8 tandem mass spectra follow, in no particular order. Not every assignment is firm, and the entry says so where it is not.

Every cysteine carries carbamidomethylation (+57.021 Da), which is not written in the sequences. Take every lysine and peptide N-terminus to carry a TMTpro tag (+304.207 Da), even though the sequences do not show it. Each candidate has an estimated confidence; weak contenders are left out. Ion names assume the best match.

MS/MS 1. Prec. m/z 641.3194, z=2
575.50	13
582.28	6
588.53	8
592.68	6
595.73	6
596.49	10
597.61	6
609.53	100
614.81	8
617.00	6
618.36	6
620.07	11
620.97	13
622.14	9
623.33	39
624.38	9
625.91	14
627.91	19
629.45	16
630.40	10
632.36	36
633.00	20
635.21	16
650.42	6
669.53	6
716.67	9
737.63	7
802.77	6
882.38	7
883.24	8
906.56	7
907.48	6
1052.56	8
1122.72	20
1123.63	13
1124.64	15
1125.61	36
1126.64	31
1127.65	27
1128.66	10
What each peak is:
| m/z | ion |
|---|---|
| 906.56 | y7+ |
| 650.42 | b3+ +ANC |
Top hit: ANCPCISR, toss-up, 40%

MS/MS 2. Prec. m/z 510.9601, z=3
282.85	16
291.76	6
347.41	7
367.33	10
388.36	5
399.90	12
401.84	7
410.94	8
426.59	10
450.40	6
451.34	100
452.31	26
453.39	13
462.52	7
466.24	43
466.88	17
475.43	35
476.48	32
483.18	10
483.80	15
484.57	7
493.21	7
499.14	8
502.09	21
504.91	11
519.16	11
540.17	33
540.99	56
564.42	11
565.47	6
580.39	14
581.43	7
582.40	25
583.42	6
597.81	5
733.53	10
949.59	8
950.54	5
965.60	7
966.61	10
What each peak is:
| m/z | ion |
|---|---|
| 451.34 | y1+ +K |
| 564.42 | y2+ +L |
| 282.85 | y2++ |
| 504.91 | y7++ |
| 580.39 | b3+ +AFG |
| 426.59 | b6++ +NAS |
| 540.99 | b8++ +DL |
| 475.43 | b7-H2O++ |
| 452.31 | y1+ 13C |
Top hit: AFGNASDLK, toss-up, 45%; else SSTQEEIK as its M+1 isotope, long shot, 15%

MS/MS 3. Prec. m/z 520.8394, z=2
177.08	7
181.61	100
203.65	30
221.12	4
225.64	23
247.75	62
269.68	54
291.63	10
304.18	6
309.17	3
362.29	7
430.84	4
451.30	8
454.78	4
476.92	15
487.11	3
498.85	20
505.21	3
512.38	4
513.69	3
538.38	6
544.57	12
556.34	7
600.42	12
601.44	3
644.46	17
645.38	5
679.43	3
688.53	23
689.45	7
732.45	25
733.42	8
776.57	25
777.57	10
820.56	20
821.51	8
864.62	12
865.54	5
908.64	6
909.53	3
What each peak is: nothing assigned
Top hit: no peptide assigned

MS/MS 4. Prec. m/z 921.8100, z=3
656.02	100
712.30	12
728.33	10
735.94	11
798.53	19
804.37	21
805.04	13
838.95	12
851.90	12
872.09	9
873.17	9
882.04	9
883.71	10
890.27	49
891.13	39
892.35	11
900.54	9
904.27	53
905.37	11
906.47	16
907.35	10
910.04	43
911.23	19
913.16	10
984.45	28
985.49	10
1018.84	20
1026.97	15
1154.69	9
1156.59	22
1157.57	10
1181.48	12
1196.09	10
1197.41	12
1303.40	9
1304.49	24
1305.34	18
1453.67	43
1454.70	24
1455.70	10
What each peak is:
| m/z | ion |
|---|---|
| 728.33 | y6+ |
| 984.45 | y9+ +GAQ |
| 1156.59 | y11+ +GD |
| 1453.67 | y14+ +PAE |
| 656.02 | b7++ |
| 804.37 | b10++ +PAE |
| 890.27 | b12++ +GD |
| 1018.84 | b15++ +GAQ |
| 1196.09 | b18++ +PEE |
| 910.04 | b13-H2O++ |
| 985.49 | y9+ 13C |
| 1157.57 | y11+ 13C |
| 1454.70 | y14+ 13C |
Top hit: VSQGSKDPAEGDGAQPEETPR, likely, 80%

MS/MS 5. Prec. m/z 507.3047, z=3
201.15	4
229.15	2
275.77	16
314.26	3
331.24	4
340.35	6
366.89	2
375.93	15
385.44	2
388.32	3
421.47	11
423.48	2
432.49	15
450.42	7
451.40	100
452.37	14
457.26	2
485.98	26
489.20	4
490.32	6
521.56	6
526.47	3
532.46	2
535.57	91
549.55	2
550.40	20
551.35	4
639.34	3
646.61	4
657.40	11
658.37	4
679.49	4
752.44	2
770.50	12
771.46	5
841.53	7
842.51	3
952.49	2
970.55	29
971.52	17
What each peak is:
| m/z | ion |
|---|---|
| 451.40 | y1+ +K |
| 550.40 | y2+ +V |
| 275.77 | y2++ |
| 679.49 | y3+ +E |
| 340.35 | y3++ |
| 841.53 | b4+ |
| 421.47 | b4++ |
| 970.55 | b5+ +E |
| 485.98 | b5++ |
| 535.57 | b6++ +V |
| 532.46 | y2-H2O+ |
| 952.49 | b5-H2O+ |
| 526.47 | b6-H2O++ |
| 452.37 | y1+ 13C |
| 551.35 | y2+ 13C |
| 842.51 | b4+ 13C |
| 971.52 | b5+ 13C |
Top hit: ENRHEVK, long shot, 25%; else GRPEPEVK, long shot, 10%

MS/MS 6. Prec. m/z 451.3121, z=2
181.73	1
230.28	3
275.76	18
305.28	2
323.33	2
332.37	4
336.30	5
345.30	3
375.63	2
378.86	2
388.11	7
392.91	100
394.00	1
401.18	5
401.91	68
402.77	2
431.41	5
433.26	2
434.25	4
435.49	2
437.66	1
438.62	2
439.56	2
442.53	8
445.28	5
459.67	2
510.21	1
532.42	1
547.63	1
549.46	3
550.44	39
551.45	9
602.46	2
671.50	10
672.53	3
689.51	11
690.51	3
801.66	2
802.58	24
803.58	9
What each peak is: nothing assigned
Top hit: none found

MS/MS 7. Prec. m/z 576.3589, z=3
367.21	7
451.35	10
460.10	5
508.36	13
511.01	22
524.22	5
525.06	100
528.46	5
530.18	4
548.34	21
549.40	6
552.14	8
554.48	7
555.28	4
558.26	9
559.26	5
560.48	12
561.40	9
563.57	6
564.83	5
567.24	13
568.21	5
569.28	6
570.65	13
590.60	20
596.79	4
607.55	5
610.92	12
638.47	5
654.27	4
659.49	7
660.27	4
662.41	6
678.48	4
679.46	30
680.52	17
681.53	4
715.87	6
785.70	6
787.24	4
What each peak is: nothing assigned
Top hit: unassigned

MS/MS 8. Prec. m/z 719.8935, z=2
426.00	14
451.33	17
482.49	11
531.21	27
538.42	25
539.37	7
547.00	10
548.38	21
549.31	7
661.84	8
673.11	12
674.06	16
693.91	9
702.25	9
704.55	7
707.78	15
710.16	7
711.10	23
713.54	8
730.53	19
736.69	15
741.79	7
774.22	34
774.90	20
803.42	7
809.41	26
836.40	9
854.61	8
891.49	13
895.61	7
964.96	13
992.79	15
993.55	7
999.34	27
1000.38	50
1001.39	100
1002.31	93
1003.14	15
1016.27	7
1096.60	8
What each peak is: nothing assigned
Top hit: not identified

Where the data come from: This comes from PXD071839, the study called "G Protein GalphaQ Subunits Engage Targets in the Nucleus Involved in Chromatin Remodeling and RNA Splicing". Sampled organism(s): Homo sapiens. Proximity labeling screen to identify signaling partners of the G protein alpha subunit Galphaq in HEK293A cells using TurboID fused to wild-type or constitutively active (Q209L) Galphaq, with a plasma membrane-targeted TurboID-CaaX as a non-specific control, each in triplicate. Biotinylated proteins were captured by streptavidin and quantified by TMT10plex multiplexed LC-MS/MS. Recorded for this sample: strain: HEK293A; material: cells; extract: streptavidin pulldown of biotinylated proteins; multiplexed conditions: Galphaq(Q209L)-TurboID, Galphaq(wild type)-TurboID, TurboID-CaaX control. The proteins underwent trypsin digestion. The instrument in this experiment was Orbitrap Fusion; ions were fragmented by CID. Fragment masses are of low resolution, good to about 0.5 m/z.